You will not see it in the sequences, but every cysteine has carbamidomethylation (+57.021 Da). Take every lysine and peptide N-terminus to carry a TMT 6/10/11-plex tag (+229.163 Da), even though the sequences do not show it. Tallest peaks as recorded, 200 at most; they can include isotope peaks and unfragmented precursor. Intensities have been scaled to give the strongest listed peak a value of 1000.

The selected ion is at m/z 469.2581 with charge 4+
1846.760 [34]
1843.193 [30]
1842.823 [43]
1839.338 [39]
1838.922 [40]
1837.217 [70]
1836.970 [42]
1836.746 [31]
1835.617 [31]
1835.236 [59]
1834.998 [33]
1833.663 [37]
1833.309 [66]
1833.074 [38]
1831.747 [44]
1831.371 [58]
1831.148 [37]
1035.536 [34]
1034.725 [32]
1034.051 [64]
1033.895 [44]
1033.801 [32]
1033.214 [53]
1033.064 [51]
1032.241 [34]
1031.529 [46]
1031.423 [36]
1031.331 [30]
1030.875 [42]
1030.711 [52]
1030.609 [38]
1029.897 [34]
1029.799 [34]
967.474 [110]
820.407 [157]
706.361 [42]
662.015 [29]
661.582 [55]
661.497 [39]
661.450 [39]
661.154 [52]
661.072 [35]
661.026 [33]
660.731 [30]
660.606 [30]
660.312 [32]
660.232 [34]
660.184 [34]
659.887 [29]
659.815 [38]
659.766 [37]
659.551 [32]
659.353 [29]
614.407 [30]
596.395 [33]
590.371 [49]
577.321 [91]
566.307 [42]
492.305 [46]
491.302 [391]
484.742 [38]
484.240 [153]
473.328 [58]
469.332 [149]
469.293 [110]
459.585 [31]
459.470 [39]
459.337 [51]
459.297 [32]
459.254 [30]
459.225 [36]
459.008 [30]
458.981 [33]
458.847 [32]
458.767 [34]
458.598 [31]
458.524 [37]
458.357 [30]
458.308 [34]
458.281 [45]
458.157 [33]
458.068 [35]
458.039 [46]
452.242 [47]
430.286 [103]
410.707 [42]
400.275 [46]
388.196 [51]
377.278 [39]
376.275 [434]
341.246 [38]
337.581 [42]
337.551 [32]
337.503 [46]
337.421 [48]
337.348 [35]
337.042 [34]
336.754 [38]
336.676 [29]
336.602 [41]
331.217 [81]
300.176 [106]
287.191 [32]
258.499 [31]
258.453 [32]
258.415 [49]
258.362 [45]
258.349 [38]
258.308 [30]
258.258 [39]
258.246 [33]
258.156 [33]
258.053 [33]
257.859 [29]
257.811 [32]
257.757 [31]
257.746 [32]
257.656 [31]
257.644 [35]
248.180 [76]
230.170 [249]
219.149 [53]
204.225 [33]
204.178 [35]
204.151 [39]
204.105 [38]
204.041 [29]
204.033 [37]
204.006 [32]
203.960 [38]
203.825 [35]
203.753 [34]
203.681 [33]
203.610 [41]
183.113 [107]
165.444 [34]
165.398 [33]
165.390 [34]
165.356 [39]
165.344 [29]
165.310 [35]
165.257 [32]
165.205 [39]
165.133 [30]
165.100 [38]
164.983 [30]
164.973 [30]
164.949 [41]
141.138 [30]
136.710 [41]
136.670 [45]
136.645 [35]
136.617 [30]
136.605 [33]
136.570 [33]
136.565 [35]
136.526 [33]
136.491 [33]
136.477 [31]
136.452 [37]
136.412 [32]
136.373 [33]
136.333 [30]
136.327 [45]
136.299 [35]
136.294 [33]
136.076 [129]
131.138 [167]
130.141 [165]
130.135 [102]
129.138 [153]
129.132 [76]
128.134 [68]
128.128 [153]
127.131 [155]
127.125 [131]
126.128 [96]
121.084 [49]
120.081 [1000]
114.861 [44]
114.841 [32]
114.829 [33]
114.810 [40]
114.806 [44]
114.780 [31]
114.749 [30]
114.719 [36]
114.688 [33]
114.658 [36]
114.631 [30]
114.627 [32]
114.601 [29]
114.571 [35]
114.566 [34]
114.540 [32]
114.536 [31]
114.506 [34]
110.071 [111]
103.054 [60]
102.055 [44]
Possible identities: {"TVM(ox)ENFVAFVDK": 0.99}
Elemental formula: C80[13C]8H138N16[15N]2O24S
Calculated monoisotopic mass: 1873.0061 Da
Explained intensity: 37%
Bond coverage: 9 of 11
Protein: Albumin (ALB, P02769)
Residues: 569-580
Residues whose order the peaks leave open: V7-F9
Explained peaks:
| m/z | ion |
|---|---|
| 102.055 | E immonium |
| 120.081 | F immonium |
| 121.084 | F immonium M+1 |
| 126.128 | tag reporter |
| 127.125 | tag reporter |
| 127.131 | tag reporter |
| 128.128 | tag reporter |
| 128.134 | tag reporter |
| 129.132 | tag reporter |
| 129.138 | tag reporter |
| 130.135 | tag reporter |
| 130.141 | tag reporter |
| 131.138 | tag reporter |
| 230.170 | tag ion |
| 331.217 | b1 |
| 376.275 | y1 |
| 377.278 | y1 M+1 |
| 430.286 | b2 |
| 491.302 | y2 |
| 492.305 | y2 M+1 |
| 577.321 | b3 |
| 590.371 | y3 |
| 706.361 | b4 |
| 820.407 | b5 |
| 967.474 | b6 |

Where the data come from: Organism(s): Mus musculus. Sample details: material: primary lung fibroblasts; tmt channels: control, hypoosmotic, hyperosmotic, low temperature, high temperature (duplicates) mixed in one run. Enzyme: trypsin. These are HCD spectra acquired on Q Exactive.